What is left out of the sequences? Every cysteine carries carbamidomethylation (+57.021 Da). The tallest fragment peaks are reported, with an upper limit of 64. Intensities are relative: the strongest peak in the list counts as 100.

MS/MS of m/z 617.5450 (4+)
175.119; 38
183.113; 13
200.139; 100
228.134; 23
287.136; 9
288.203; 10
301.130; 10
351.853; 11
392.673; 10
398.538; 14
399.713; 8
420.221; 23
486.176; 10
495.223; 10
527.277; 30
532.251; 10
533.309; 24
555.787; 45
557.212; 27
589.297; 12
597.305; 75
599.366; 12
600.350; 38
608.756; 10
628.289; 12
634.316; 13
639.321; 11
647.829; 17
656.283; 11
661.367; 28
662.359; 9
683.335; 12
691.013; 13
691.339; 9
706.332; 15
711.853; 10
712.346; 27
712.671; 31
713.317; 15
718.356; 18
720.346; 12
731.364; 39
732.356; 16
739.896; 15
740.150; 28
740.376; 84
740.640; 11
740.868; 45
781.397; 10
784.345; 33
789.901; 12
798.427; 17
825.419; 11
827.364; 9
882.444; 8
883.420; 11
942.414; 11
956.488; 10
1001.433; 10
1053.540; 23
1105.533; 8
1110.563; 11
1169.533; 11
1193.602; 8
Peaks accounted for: -
Putative IDs: no reliable match

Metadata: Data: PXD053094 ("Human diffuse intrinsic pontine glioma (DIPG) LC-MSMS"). The sample was sourced from Homo sapiens. Recorded for this sample: material: anti-Flag immunoprecipitate from whole-cell lysate; extract: Flag affinity pull-down, SDS-PAGE gel bands. The digest was prepared with trypsin. Fragmentation by HCD; spectra measured on Q Exactive HF.